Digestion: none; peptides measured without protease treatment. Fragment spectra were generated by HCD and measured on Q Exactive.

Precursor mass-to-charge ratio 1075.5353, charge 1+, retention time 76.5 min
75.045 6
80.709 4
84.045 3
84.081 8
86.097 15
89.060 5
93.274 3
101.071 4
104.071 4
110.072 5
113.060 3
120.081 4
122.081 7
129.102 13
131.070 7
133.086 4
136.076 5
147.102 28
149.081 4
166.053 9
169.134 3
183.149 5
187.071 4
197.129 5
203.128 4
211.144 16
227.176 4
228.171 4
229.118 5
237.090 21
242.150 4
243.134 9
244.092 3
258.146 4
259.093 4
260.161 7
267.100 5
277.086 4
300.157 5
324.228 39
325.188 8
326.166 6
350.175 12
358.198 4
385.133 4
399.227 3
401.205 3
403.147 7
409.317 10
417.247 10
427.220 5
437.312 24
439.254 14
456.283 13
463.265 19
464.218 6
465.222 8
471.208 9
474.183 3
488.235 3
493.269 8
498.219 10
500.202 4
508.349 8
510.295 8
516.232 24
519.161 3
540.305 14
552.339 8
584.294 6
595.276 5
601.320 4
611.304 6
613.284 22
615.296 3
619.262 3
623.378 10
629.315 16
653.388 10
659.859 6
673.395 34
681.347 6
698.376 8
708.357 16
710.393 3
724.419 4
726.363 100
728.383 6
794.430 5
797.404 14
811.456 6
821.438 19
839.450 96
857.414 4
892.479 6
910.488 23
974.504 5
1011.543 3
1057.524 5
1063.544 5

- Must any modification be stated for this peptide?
  Modified: yes (oxidation on M10).

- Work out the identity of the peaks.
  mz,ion
166.05,y1 +M[Oxidation]
237.09,y2 +A
350.18,y3 +I
463.27,y4 +L
673.40,y6 +PL
187.07,b2 +GE
403.15,b4 +TD
500.20,b5 +P
613.28,b6 +L
726.36,b7 +L
839.45,b8 +I
910.49,b9 +A
724.42,y7-CH4SO
595.28,b6-H2O
708.36,b7-H2O
821.44,b8-H2O
892.48,b9-H2O
698.38,a7
811.46,a8
1057.52,p-H2O
183.15,int PL-CO
211.14,int PL
227.18,int LL
324.23,int PLL
427.22,int TDPL
437.31,int PLLI
439.25,int DPLL
508.35,int PLLIA
84.05,immonium E-H2O
86.10,immonium L/I

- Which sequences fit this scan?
  GETDPLLIAM[Oxidation]
Assignment confidence: confident, 99%
Other contenders: none close

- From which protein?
  DNA-directed RNA polymerases I, II, and III subunit RPABC2 (POLR2F, P61218), residues 85 to 94.